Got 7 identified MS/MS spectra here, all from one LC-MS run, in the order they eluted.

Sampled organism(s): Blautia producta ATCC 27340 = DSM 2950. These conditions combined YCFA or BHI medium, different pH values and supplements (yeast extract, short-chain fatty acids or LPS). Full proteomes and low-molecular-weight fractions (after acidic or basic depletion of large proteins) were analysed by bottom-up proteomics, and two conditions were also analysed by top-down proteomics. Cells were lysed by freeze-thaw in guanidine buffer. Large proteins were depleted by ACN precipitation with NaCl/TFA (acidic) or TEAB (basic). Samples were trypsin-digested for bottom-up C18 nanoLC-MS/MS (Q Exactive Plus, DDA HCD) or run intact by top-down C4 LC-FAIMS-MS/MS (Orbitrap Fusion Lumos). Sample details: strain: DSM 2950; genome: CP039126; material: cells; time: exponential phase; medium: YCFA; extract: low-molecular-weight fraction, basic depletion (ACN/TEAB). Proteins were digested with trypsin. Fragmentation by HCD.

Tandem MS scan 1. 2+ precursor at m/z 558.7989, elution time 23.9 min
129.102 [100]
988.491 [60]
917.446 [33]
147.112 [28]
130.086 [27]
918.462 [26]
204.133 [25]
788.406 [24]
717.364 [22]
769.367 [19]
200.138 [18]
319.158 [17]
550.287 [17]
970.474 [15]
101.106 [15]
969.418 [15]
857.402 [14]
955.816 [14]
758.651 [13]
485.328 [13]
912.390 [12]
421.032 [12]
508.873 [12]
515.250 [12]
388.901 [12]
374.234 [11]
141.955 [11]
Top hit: KAEADVENIK [very high, 99%]
Modifications: none; Precursor mass error: +0.9 ppm; Explained intensity: 66%; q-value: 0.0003; Organism: Blautia producta; Measured neutral mass: 1115.583 Da
Interpreted peaks: y1 147.112 | y3 374.234 | y6 717.364 | y7 788.406 | y8 917.446 | y9 988.491 | b2 200.138 | b5 515.250 | b8 857.402 | b9 970.474 | y1-H2O 129.102 | y1-NH3 130.086 | a1 101.106 | precursor-NH3++ 550.287

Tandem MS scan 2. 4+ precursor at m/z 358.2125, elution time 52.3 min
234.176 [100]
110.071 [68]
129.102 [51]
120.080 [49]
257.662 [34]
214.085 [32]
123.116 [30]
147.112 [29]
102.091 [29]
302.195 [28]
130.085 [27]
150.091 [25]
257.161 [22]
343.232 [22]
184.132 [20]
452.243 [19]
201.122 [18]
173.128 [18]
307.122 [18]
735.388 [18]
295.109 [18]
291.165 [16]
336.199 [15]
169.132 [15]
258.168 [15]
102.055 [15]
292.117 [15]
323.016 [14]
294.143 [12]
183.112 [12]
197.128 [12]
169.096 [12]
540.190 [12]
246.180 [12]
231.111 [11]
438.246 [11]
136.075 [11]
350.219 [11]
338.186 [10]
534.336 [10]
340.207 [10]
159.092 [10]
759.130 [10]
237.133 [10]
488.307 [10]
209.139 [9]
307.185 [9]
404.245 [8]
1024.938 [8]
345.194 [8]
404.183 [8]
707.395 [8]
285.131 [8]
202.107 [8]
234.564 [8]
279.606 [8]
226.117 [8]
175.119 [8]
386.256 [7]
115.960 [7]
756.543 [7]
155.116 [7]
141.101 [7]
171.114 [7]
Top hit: TVLHFHPALAPVK [very high, 99%]
Modifications: none; Precursor mass error: -2.3 ppm; Explained intensity: 33%; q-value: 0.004; Organism: Blautia producta; Measured neutral mass: 1428.821 Da
Interpreted peaks: y1 147.112 | y2 246.180 | y3 343.232 | b2 201.122 | b6 735.388 | b8++ 452.243 | y1-H2O 129.102 | y1-NH3 130.085 | b2-H2O 183.112 | a2 173.128 | a6 707.395 | int. VLH 350.219 | imm(H) 110.071 | imm(F) 120.080

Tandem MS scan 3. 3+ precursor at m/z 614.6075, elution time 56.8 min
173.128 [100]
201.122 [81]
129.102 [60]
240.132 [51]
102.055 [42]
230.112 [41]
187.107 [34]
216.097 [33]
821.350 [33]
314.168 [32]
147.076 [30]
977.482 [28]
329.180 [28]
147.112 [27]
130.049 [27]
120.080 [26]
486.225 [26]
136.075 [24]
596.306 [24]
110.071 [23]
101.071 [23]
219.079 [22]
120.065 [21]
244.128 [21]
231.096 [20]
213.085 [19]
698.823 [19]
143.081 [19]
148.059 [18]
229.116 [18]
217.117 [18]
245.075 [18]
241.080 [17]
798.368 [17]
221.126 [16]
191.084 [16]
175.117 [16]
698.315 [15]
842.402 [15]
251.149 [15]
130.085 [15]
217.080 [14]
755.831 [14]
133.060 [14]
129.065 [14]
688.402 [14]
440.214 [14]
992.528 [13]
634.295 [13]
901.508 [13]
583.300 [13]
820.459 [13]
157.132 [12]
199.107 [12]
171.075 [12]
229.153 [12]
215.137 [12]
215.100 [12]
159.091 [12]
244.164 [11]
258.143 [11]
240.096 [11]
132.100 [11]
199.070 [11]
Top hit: TVMDYFNEHADKTDR [high, 90%]
Modifications: none; Precursor mass error: -2.4 ppm; Explained intensity: 30%; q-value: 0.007; Organism: Blautia producta; Measured neutral mass: 1840.801 Da
Interpreted peaks: y1 175.117 | y7 842.402 | y8++ 486.225 | y11++ 698.315 | y12++ 755.831 | y13++ 821.350 | b2 201.122 | a2 173.128 | imm(E) 102.055 | imm(H) 110.071 | imm(F) 120.080 | imm(Y) 136.075 | y11++ M+1 698.823

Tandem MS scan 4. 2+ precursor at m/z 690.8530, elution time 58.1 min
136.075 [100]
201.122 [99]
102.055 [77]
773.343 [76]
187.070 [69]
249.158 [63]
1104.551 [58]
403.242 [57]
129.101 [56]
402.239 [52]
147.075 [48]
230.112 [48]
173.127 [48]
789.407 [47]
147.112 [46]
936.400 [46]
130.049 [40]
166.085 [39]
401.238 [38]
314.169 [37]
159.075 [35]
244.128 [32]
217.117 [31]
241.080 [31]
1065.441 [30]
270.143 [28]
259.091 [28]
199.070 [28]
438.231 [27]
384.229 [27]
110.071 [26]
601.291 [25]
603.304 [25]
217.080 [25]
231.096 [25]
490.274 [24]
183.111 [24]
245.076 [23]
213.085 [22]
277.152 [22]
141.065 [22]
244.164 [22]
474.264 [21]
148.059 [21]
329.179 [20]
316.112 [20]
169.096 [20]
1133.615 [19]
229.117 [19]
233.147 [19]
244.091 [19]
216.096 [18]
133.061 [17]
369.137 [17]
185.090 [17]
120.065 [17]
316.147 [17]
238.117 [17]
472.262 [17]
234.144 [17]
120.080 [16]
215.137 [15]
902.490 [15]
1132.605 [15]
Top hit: LYSDLVSEAQQK [very high, 99%]
Modifications: none; Precursor mass error: -1.3 ppm; Explained intensity: 25%; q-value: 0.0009; Organism: Blautia producta; Measured neutral mass: 1379.691 Da
Interpreted peaks: y1 147.112 | y4 474.264 | y5 603.304 | y7 789.407 | y8 902.490 | y10 1104.551 | b2 277.152 | y1-H2O 129.101 | a2 249.158 | imm(E) 102.055 | imm(Y) 136.075

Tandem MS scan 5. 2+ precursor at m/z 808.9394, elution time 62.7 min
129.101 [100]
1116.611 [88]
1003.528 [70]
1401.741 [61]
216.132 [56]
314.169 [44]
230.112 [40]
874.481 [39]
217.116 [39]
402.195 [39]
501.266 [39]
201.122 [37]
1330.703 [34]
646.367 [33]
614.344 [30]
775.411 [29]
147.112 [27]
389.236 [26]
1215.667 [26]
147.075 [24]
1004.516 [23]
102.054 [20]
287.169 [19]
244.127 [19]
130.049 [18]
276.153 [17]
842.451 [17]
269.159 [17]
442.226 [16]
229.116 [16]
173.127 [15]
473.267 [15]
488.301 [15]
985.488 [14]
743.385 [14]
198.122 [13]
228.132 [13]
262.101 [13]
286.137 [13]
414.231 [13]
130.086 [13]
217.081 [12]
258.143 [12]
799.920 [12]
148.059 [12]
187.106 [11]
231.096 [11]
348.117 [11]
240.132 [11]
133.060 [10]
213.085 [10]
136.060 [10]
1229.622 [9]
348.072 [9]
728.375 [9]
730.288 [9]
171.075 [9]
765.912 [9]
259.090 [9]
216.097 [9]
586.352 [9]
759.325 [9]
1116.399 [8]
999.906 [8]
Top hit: SKADVIEVEGTVLEK [very high, 99%]
Modifications: none; Precursor mass error: -1.6 ppm; Explained intensity: 68%; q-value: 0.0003; Organism: Blautia producta; Measured neutral mass: 1615.864 Da
Interpreted peaks: y1 147.112 | y2 276.153 | y3 389.236 | y4 488.301 | y6 646.367 | y7 775.411 | y8 874.481 | y9 1003.528 | y10 1116.611 | y11 1215.667 | y12 1330.703 | y13 1401.741 | b2 216.132 | b3 287.169 | b4 402.195 | b5 501.266 | b6 614.344 | b7 743.385 | b8 842.451 | y1-H2O 129.101 | y1-NH3 130.086 | y2-H2O 258.143 | b2-H2O 198.122 | b3-H2O 269.159 | a5 473.267 | a6 586.352 | precursor-H2O++ 799.920 | int. TV-CO 173.127 | int. TV 201.122 | int. EV 229.116 | int. ADV 286.137 | int. KADV 414.231 | imm(E) 102.054

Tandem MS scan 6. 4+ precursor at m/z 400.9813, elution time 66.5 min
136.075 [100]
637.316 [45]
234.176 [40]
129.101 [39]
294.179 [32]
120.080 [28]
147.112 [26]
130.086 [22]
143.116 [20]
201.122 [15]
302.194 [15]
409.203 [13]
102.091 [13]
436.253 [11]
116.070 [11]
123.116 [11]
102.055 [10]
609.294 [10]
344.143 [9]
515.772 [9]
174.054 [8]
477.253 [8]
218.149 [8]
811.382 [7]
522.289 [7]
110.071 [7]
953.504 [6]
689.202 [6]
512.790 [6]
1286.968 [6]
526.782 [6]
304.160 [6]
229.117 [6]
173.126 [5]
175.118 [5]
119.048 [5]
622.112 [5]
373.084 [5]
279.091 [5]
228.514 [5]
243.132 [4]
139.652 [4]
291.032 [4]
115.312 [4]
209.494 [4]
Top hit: KIVDRPDEVLAFAK [high, 90%]
Modifications: none; Precursor mass error: -1.5 ppm; Explained intensity: 30%; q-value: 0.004; Organism: Blautia producta; Measured neutral mass: 1599.896 Da
Interpreted peaks: y1 147.112 | y2 218.149 | y4 436.253 | b8 953.504 | b8++ 477.253 | b9++ 526.782 | y1-H2O 129.101 | y1-NH3 130.086 | y2-NH3 201.122 | int. DEV 344.143 | imm(E) 102.055 | imm(F) 120.080

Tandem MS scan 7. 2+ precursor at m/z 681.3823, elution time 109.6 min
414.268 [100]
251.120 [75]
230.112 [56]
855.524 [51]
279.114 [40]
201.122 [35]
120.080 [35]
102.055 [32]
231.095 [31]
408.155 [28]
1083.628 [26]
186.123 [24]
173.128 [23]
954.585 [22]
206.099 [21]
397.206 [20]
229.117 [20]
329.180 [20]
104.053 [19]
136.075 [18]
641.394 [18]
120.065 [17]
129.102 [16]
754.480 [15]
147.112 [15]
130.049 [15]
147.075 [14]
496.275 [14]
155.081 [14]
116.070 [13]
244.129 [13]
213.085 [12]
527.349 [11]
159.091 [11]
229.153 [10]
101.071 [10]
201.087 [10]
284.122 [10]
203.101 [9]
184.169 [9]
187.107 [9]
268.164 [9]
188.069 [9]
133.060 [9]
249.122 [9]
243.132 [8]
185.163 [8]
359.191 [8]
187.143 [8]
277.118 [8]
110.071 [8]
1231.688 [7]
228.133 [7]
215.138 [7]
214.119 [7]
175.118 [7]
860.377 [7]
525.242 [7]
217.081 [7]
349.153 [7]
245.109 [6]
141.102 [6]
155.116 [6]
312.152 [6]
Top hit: MFEVTINIPGLK [high, 90%]
Modifications: none; Precursor mass error: +5.6 ppm; Explained intensity: 47%; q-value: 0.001; Organism: Blautia producta; Measured neutral mass: 1360.750 Da
Interpreted peaks: y1 147.112 | y4 414.268 | y5 527.349 | y6 641.394 | y7 754.480 | y8 855.524 | y9 954.585 | y10 1083.628 | b2 279.114 | b3 408.155 | y1-H2O 129.102 | a2 251.120 | int. IPG 268.164 | int. TIN 329.180 | imm(E) 102.055 | imm(M) 104.053 | imm(F) 120.080